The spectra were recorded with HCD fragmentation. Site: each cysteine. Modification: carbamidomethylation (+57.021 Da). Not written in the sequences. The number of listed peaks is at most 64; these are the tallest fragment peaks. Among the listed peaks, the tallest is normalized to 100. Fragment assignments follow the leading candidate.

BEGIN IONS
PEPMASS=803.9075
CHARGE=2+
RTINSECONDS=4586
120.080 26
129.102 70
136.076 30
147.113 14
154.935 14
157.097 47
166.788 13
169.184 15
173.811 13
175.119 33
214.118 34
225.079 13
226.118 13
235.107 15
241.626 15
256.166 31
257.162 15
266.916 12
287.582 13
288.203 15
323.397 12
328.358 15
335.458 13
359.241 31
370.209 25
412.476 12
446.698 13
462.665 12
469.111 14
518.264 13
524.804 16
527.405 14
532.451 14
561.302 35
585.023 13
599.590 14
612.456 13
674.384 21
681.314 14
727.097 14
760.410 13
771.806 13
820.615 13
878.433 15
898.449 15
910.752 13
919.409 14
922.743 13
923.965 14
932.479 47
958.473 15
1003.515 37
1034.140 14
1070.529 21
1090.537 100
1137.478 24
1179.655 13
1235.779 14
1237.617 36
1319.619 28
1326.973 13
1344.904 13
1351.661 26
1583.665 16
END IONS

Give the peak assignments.
y(1) at 175.119; y(2) at 288.203; y(3) at 359.241; y(5) at 561.302; y(6) at 674.384; y(8) at 932.479; y(9) at 1003.515; y(10) at 1090.537; y(11) at 1237.617; y(12) at 1351.661; b(1) at 157.097; b(2) at 256.166; b(3) at 370.209; b(12) at 1319.619; a(1) at 129.102; int(VN) at 214.118; int(FS) at 235.107; F immonium at 120.080

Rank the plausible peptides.
[Carbamyl]-IVNFSAEEISDAIR (high, 99%)

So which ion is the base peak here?
Ion: y(10). m/z: 1090.537. Corresponds to the last 10 residues (SAEEISDAIR), charge 1+.